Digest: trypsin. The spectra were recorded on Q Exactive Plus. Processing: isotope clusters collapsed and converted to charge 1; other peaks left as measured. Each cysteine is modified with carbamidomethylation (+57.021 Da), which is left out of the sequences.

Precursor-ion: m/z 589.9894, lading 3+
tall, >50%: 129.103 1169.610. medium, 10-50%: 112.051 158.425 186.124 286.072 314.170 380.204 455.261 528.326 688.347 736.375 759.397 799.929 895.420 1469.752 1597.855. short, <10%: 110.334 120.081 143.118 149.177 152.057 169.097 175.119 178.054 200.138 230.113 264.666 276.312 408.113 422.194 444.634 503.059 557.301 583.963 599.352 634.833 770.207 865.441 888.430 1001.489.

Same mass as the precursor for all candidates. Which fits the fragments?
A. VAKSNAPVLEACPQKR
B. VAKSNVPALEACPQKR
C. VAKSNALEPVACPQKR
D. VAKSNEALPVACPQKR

B fits best.

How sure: 99%
Ion assignments:
- y1, 175.119
- y4, 528.326
- y4++, 264.666
- y5, 688.347
- y6, 759.397
- y6++, 380.204
- y7, 888.430
- y10, 1169.610
- y11++, 634.833
- y13, 1469.752
- y14, 1597.855
- b6, 599.352
- a2, 143.118
- internal PA, 169.097
- internal AK, 200.138
- internal ALE, 314.170